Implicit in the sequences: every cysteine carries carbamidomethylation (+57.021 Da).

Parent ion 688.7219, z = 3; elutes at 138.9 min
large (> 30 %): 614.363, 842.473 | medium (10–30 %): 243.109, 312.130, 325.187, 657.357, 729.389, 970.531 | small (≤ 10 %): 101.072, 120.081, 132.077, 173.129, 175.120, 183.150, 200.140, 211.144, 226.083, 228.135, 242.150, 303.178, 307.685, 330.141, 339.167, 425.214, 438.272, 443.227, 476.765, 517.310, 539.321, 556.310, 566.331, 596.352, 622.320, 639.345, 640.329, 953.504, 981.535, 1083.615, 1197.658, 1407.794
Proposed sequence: NQSLLTPLNLQIDPTIQR (confidence 99%)
Calculated mass: 2063.1375 Da
Mass error: +3.1 ppm
Protein match: Keratin, type II cytoskeletal 6A (KRT6A, P02538)
Taxon: Homo sapiens
Observed mass: 2063.144 Da
Assignments: y1 = 175.120, y2 = 303.178, y4 = 517.310, y5 = 614.363, y5 2+ = 307.685, y6 = 729.389, y7 = 842.473, y8 = 970.531, y9 = 1083.615, y10 = 1197.658, y12 = 1407.794, b2 = 243.109, b3 = 330.141, b4 = 443.227, b5 = 556.310, b6 = 657.357, b9 = 981.535, y5-H2O = 596.352, y8-NH3 = 953.504, y8-H2O 2+ = 476.765, b2-NH3 = 226.083, b3-H2O = 312.130, b4-H2O = 425.214, b6-H2O = 639.345, b6-NH3 = 640.329, internal-PL-CO = 183.150, internal-LN-CO = 200.140, internal-PL = 211.144, internal-LN = 228.135, internal-LQ = 242.150, internal-PLN = 325.187, internal-PLNL = 438.272, internal-PLNLQ = 566.331, Q immonium = 101.072

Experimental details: The biological material was derived from Homo sapiens. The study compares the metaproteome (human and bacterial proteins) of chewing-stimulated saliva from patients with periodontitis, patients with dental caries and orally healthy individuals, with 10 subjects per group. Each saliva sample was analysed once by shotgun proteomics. Experimental condition: material: stimulated saliva; extract: LysC and trypsin digest; method: nano-LC C18 reversed phase, Q Exactive HF, top12 DDA HCD. Fragmented using HCD.